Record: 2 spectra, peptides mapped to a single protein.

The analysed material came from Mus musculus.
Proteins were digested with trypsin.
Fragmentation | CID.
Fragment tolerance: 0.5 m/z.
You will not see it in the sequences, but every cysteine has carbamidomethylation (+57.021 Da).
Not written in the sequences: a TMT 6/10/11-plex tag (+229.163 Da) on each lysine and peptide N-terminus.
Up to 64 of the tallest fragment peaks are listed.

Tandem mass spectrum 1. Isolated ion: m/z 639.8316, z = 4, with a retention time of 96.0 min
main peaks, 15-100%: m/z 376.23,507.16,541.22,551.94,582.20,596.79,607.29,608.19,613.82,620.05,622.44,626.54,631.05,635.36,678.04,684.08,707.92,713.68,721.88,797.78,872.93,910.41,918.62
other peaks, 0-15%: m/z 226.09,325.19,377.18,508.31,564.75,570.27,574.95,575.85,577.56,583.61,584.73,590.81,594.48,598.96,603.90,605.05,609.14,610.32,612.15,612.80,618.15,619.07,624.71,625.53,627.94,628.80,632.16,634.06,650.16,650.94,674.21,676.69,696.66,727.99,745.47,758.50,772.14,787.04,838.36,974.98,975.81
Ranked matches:
1. DFVPVVYHDLTCCLTMK, 0.99
Peak annotations: 376.23 -> y1, 377.18 -> y1+i, 507.16 -> y2, 508.31 -> y2+i, 590.81 -> y12(3+), 635.36 -> prec-H2O(4+), 707.92 -> b10(2+), 745.47 -> y10-H2O(2+), 758.50 -> b11(2+), 838.36 -> b12(2+), 918.62 -> b13(2+)

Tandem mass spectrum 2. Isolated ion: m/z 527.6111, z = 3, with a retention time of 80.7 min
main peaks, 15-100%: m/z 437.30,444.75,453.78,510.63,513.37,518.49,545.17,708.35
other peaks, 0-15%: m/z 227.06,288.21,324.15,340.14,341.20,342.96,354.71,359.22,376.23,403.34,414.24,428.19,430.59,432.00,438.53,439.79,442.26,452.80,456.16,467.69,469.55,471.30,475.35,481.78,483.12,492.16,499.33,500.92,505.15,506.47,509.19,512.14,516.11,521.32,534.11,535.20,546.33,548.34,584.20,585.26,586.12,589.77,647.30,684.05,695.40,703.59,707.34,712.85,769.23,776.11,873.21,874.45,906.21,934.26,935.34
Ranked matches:
1. SDIYPELMDLR, 0.99
Peak annotations: 288.21 -> y2, 324.15 -> y5(2+), 354.71 -> b4(2+), 403.34 -> b5(2+) or y3, 414.24 -> b2-H2O, 428.19 -> y7-H2O(2+), 437.30 -> y7(2+), 467.69 -> b6(2+), 518.49 -> y8(2+), 534.11 -> y4, 535.20 -> y4+i, 545.17 -> b3, 546.33 -> b3+i, 589.77 -> b8(2+), 647.30 -> y5 or b9(2+), 708.35 -> b4, 873.21 -> y7, 934.26 -> b6, 935.34 -> b6+i

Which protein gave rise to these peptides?
Glycerophosphocholine phosphodiesterase GPCPD1 (Gpcpd1, Q8C0L9).

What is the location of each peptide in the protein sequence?
DFVPVVYHDLTCCLTMK (369-385), SDIYPELMDLR (532-542).

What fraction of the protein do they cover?
Coverage 4% (28/675 residues).